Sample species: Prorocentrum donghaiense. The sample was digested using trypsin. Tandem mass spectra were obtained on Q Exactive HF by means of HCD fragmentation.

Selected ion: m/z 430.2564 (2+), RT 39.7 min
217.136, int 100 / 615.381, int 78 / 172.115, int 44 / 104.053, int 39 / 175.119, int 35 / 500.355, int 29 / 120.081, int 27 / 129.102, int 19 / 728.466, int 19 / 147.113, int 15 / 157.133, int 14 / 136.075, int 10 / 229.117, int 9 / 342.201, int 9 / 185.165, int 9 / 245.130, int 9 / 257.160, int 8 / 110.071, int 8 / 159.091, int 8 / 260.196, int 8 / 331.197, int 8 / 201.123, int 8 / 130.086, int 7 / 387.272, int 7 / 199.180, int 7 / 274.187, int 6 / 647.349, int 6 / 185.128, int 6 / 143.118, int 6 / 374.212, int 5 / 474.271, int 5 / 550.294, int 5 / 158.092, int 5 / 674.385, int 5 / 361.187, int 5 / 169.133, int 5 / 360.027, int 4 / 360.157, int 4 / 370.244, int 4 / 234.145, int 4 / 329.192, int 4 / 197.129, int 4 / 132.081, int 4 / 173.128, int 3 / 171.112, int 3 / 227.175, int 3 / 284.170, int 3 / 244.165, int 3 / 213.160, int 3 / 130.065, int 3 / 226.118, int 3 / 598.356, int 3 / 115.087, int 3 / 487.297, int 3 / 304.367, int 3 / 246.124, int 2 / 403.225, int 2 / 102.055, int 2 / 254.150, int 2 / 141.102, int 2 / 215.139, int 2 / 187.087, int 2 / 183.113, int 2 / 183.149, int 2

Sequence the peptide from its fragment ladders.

Given a precursor m/z of 430.2564 and a charge of 2+, the neutral mass equals 858.498 Da.

The y-ion series, read from the C-terminus, with a start of 19.018 (water plus a proton):
y1 175.119: +156.101 = R
y2 274.187: +99.068 = V
y3 387.272: +113.085 = L/I
y4 500.355: +113.083 = L/I
y5 615.381: +115.026 = D
y6 728.466: +113.085 = L/I
What remains between the final y ion and the whole peptide (MH+)? 131.04 = M

b series, N-terminal residue first, counted from a proton (1.007):
b2 245.130: +244.123 = possibly F + P, or L/I + M (order not shown)
b3 360.157: +115.027 = D

Result: MIDLLVR, 858.500 Da (calculated). The mass differences alone cannot distinguish L from I.

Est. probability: 0.99
Identified fragments: immonium M at 104.05; y1-NH3 at 158.09; y1 at 175.12; int(LV-CO) at 185.17; int(LL-CO) at 199.18; int(ID-CO) at 201.12; int(LV) at 213.16; a2 at 217.14; int(LL) at 227.18; int(ID) at 229.12; b2 at 245.13; y2-NH3 at 257.16; y2 at 274.19; int(IDL) at 342.20; b3 at 360.16; y3-NH3 at 370.24; y3 at 387.27; y4 at 500.36; y5-NH3 at 598.36; y5 at 615.38; y6 at 728.47